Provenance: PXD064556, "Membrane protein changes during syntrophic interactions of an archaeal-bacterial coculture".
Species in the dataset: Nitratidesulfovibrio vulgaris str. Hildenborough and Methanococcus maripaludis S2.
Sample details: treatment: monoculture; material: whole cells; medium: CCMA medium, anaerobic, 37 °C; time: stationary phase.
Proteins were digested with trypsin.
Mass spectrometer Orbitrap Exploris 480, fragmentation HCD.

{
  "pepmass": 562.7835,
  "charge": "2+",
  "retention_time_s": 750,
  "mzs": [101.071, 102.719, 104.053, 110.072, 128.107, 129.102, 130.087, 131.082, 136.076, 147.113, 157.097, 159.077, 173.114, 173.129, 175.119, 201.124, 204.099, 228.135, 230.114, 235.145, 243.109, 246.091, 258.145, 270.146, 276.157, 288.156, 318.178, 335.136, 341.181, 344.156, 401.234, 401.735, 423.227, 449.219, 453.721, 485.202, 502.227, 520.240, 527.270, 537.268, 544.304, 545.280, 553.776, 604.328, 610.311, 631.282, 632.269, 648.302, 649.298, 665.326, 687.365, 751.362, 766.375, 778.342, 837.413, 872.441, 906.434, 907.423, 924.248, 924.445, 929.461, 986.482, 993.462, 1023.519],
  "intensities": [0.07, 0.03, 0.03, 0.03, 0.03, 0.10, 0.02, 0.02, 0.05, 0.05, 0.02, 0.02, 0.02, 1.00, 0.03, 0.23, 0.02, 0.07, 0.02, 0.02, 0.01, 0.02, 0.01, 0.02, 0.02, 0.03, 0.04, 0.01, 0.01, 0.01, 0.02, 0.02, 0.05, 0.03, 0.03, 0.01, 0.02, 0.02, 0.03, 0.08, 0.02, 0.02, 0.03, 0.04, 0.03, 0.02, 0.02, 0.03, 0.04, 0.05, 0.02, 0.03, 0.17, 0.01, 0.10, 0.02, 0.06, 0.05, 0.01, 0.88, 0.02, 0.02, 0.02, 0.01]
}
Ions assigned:
147.113  y_1
276.157  y_2
423.227  y_3
537.268  y_4
665.326  y_5
766.375  y_6
837.413  y_7
924.445  y_8
1023.519  y_9
201.124  b_2
288.156  b_3
129.102  y_1-H2O
130.087  y_1-NH3
258.145  y_2-H2O
520.240  y_4-NH3
648.302  y_5-NH3
906.434  y_8-H2O
907.423  y_8-NH3
453.721  y_8-H2O^2
270.146  b_3-H2O
341.181  b_4-H2O
173.129  a_2
553.776  precursor-H2O^2
131.082  int(SA-CO)
159.077  int(SA)
230.114  int(TQ)
243.109  int(QN)
344.156  int(TQN)
101.071  Q immonium
Plausible peptides:
  TVSATQNFEK | near certain, 99%
PTMs: none; Formula: C48H77N13O18; Precursor error: +1.3 ppm; Matched intensity: 78%; Bonds covered: 9 of 9; From protein: Conserved hypothetical archaeal protein (MMP1217, Q6LXX8); Taxon: Methanococcus maripaludis; Neutral mass: 1123.552 Da